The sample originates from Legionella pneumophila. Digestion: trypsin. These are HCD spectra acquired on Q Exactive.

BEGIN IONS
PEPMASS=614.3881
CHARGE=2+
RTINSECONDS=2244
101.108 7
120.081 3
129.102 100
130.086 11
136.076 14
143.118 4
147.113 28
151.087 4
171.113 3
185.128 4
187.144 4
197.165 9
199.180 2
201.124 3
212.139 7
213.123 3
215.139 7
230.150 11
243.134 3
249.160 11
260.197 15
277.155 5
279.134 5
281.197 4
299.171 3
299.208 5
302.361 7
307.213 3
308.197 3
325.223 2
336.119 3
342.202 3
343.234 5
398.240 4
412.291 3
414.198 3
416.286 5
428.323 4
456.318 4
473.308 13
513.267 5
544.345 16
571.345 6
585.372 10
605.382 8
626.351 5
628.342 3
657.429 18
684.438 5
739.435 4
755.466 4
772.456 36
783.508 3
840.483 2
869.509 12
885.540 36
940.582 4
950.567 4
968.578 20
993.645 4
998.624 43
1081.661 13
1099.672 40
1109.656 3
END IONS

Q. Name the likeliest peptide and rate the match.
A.
#1 KTLLDLAGGVIK (99%)

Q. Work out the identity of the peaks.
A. {"147.113": "y1", "260.197": "y2", "416.286": "y4", "473.308": "y5", "544.345": "y6", "657.429": "y7", "772.456": "y8", "885.540": "y9", "998.624": "y10", "1099.672": "y11", "230.150": "b2", "343.234": "b3", "456.318": "b4", "571.345": "b5", "755.466": "b7", "869.509": "b9", "968.578": "b10", "1081.661": "b11", "129.102": "y1-H2O", "130.086": "y1-NH3", "212.139": "b2-H2O", "213.123": "b2-NH3", "325.223": "b3-H2O", "950.567": "b10-H2O", "101.108": "a1", "428.323": "a4", "940.582": "a10", "605.382": "parent-H2O(2+)", "185.128": "internal-LA", "187.144": "internal-TL-CO", "215.139": "internal-TL", "299.171": "internal-LAGG", "342.202": "internal-LLD"}

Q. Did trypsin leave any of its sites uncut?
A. Total missed: 1 (after K1).

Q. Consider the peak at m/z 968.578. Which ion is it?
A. Assignment for m/z 968.578: b10, i.e. the first 10 residues (KTLLDLAGGV), charge 1+.